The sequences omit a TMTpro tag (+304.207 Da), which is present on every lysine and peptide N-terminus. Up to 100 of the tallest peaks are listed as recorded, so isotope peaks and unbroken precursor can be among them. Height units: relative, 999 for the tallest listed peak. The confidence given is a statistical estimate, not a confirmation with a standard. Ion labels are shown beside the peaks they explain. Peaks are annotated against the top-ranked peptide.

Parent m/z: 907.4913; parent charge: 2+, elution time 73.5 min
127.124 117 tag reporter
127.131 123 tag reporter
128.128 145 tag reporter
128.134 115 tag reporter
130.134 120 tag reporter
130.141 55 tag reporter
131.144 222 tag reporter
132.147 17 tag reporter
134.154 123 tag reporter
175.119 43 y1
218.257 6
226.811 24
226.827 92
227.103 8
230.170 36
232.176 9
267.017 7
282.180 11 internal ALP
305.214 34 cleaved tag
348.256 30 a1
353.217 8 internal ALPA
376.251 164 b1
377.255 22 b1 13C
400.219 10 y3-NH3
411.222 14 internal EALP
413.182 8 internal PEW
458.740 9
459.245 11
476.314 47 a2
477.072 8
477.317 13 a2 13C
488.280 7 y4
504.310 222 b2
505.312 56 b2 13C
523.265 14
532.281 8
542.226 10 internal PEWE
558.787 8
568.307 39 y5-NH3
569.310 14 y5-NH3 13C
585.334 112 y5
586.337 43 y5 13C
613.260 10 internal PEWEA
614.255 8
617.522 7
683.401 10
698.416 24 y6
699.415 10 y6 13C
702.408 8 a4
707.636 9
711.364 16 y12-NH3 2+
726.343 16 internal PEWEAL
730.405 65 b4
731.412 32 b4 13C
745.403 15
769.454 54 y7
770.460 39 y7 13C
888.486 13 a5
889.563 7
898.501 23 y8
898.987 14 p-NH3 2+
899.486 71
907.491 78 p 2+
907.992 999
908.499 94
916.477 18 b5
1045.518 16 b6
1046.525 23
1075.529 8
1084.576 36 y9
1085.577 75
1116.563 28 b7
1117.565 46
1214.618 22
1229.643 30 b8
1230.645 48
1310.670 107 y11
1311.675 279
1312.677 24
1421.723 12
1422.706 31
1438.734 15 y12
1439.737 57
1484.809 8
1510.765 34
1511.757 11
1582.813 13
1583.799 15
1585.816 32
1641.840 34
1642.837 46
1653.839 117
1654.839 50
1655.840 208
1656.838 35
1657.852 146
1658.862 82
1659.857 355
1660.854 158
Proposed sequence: AQPEWEALPAIER - 99%
PTMs: only the fixed ones; Formula: C76[13C]7H129N19[15N]2O24; Calculated mass: 1812.9695 Da; Error: -0.8 ppm; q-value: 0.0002; Precursor neutral mass: 1812.968 Da

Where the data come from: Protease used: trypsin. Measurements were performed with Orbitrap Fusion Lumos as the instrument.